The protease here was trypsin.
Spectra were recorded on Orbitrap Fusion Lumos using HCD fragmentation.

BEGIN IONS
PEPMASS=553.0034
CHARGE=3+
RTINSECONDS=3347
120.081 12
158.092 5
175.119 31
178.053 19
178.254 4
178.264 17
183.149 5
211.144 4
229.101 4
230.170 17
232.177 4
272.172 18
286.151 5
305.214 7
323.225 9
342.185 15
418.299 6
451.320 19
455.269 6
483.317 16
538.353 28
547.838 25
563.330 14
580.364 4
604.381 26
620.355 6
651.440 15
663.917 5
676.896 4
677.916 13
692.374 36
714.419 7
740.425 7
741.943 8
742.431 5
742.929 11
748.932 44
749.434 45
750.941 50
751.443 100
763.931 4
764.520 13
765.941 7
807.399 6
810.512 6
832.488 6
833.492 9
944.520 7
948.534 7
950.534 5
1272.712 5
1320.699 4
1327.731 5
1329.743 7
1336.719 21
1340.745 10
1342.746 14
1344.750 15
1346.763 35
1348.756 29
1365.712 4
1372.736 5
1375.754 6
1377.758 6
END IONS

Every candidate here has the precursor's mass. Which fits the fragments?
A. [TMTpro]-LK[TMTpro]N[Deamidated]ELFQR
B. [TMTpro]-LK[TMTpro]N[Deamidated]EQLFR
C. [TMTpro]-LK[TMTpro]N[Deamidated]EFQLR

Option: A; peptide: [TMTpro]-LK[TMTpro]N[Deamidated]ELFQR. Matching the b and y ions to the spectrum gives 11 for A, 9 for B and 9 for C.

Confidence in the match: very strong
Fragment annotation: 120.08 immonium F, 158.09 y1-NH3, 175.12 y1, 286.15 y2-NH3, 305.21 tag ion, 418.30 b1, 483.32 b3(2+), 547.84 b4(2+), 563.33 y4, 604.38 b5(2+), 620.36 y7(2+), 677.92 b6(2+), 692.37 y5, 741.94 b7(2+), 807.40 y6